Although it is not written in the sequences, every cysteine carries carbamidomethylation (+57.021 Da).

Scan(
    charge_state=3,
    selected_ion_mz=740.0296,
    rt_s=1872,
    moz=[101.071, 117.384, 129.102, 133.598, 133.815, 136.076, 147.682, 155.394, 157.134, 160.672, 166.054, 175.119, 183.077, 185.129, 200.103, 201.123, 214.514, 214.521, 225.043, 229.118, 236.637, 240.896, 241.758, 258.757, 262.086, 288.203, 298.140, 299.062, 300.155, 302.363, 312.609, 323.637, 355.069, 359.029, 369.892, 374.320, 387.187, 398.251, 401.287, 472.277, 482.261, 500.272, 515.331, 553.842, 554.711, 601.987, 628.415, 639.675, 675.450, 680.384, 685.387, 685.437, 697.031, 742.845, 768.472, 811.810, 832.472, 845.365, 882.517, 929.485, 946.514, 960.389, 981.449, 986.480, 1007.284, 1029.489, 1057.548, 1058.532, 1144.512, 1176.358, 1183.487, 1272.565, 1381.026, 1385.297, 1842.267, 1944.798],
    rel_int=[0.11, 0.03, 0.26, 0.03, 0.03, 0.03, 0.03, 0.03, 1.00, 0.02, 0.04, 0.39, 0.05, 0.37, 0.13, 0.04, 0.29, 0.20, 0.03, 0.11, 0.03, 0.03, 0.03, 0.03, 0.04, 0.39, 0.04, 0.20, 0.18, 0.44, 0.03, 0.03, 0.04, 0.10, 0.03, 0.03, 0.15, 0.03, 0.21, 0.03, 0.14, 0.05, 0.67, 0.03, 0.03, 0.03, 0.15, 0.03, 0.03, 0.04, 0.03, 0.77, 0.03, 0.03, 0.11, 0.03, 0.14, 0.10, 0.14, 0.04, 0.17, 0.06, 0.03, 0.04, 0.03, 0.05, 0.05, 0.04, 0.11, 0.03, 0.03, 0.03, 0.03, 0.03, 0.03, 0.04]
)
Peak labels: 175.119 -> y1, 288.203 -> y2, 401.287 -> y3, 515.331 -> y4, 628.415 -> y5, 685.437 -> y6, 832.472 -> y7, 946.514 -> y8, 185.129 -> b2, 300.155 -> b3, 387.187 -> b4, 500.272 -> b5, 685.387 -> b7, 1029.489 -> b10, 1144.512 -> b11, 1272.565 -> b12, 768.472 -> y7-CH4SO, 882.517 -> y8-CH4SO, 929.485 -> y8-NH3, 1057.548 -> y9-NH3, 482.261 -> b5-H2O, 157.134 -> a2, 472.277 -> a5, 201.123 -> int SL, 229.118 -> int LD, 262.086 -> int NM[Oxidation], 101.071 -> imm(Q)
Ranking:
  ALDSLKGDNDDQNM[Oxidation]GINILR [99%]
Chemical formula: C90H152N28O35S; Theoretical neutral mass: 2217.0696 Da; Matched intensity: 65%; Cleavages seen: 15 of 19; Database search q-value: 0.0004; Order not fixed by the main ion series: A1-L2, K6-G7, D8-D10

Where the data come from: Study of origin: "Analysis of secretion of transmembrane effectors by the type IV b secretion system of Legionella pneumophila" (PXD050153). Sample origin: Legionella pneumophila. Protein cleavage by trypsin. Acquisition details: instrument Q Exactive, fragmentation HCD.